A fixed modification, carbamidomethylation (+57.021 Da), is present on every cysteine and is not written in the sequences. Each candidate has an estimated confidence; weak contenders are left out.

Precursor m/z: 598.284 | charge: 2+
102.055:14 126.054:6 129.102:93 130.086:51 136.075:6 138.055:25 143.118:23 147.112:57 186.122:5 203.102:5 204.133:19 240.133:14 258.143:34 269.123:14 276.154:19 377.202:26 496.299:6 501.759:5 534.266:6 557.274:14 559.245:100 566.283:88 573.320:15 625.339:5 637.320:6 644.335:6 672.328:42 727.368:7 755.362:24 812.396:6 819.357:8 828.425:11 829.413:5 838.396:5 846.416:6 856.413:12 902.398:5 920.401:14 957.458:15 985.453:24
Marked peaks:
- y(1) +K, 147.11
- y(2) +E, 276.15
- y(3) +T, 377.20
- y(5) +LM(ox), 637.32
- b(5), 559.25
- b(6) +L, 672.33
- b(7) +M(ox), 819.36
- y(1)-H2O, 129.10
- y(1)-NH3, 130.09
- y(2)-H2O, 258.14
- y(5)-CH4SO, 573.32
- y(8)-CH4SO, 846.42
- b(2)-NH3, 269.12
- b(7)-CH4SO, 755.36
- b(8)-CH4SO, 856.41
- b(8)-H2O, 902.40
- b(9)-CH4SO, 985.45
- a(1), 102.06
- a(6), 644.34
- precursor-CH4SO^2+, 566.28
Proposed sequence: ERSADLM(ox)TEK, 99%
Molecular formula: C47H82N14O20S
Intensity explained: 76%
Bonds covered: 5 of 9
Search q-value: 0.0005
Protein: Large ribosomal subunit protein uL23 (rplW, P42924)
Protein positions: 15-24
Protein's organism: Bacillus subtilis
Observed mass: 1194.553 Da
Peptide ends: one end was not made by the enzyme
Order not fixed by the main ion series: E1-D5

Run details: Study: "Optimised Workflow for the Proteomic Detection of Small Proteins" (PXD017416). Derived from Bacillus subtilis subsp. subtilis str. 168. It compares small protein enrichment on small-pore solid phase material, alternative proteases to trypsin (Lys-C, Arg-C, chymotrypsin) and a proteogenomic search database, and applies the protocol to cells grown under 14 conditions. Conditions of this sample: strain: 168 trp+; material: cells (intracellular proteins); extract: Lys-C digest; method: Q Exactive, HCD. For digestion, trypsin was used. Ion dissociation was performed by HCD.